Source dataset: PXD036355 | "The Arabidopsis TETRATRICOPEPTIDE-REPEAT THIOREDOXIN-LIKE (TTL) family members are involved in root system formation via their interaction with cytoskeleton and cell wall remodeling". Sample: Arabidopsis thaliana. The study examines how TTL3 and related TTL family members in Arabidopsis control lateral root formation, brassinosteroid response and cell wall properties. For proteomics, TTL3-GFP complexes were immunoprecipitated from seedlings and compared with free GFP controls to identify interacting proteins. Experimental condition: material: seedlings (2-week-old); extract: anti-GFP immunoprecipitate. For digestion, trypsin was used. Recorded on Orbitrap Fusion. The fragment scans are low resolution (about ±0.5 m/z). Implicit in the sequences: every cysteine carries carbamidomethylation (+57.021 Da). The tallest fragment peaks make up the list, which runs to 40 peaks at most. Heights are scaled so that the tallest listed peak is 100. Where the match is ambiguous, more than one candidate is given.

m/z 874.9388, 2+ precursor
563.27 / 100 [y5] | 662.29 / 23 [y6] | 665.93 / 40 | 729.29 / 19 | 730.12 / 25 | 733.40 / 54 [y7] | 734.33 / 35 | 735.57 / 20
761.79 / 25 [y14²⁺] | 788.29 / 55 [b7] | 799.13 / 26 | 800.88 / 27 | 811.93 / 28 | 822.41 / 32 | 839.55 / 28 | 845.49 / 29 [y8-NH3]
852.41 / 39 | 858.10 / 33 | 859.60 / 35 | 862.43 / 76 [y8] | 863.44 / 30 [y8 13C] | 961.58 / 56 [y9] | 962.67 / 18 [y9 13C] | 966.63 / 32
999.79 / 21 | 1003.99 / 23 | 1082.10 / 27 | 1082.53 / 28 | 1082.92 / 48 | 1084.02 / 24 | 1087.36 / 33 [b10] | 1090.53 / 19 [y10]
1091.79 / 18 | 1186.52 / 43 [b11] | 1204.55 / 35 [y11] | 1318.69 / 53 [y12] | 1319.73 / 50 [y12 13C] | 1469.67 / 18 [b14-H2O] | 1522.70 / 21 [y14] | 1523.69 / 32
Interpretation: (+26.02)-SLGFNNEVEAVSTLDK
Confidence: low
Not ruled out: none
Observed mass: 1747.863 Da